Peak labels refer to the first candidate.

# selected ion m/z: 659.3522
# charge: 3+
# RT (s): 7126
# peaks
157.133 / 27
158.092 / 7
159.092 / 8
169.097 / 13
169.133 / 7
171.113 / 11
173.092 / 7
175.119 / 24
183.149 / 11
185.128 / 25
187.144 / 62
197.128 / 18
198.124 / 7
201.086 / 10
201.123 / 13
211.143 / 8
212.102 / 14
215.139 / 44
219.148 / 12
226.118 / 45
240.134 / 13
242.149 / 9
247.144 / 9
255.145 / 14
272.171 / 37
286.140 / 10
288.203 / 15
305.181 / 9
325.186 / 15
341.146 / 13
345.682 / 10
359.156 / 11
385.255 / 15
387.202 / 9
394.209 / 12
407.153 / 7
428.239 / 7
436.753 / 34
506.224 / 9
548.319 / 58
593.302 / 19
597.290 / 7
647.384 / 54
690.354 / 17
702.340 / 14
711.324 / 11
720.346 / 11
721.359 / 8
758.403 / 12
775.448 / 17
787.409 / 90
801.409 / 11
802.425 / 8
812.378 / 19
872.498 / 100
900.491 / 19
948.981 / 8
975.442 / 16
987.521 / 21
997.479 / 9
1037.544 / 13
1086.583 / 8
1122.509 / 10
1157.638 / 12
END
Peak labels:
- 872.498: y7
- 187.144: a2
- 548.319: y4
- 647.384: y5
- 226.118: int. PQ
- 215.139: b2
- 272.171: y2
- 436.753: y7++
- 175.119: y1
- 987.521: y8
- 197.128: b2-H2O
- 775.448: y6
- 385.255: y3
- 325.186: int. PQV
- 702.340: b7-H2O
- 255.145: y2-NH3
- 341.146: int. DPQ
- 1157.638: y10
- 219.148: int. FV-CO
- 171.113: int. VA
- 183.149: int. IP-CO
- 359.156: int. VGSD
- 801.409: b8-H2O
- 720.346: b7
- 286.140: int. AVD
- 247.144: int. FV
- 1086.583: y9
- 211.143: int. IP
- 428.239: y7-NH3++
- 407.153: int. GSDF
- 198.124: int. PQ-CO
- 158.092: y1-NH3
Shortlist: {"TLVGSDFVAVDPQVYIPR": "secure"}
Formula: C91H142N22O27; Mass error: -3.4 ppm; Intensity explained: 60%; Bonds covered: 12 of 17; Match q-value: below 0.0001; Protein: ABC transporter, permease protein (SPO3815, Q5LLV6); Position in protein: 704-721; Neutral mass: 1975.035 Da; Order taken from the database: T1-L2, V3-F7
Likely co-fragmented peptide: ALLAEAGLPNGFETTLHLPPPSYAR (4+), giving b2 185.128, y5 593.302, y6 690.354, y7 787.409, y8 900.491, y9 1037.544

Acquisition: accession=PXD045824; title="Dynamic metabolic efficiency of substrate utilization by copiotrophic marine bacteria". The study covers Alteromonas macleodii and Ruegeria pomeroyi DSS-3. The sample: strain: DSS-3; material: cells; medium: acetate. Protease: trypsin. Recorded on Orbitrap Fusion.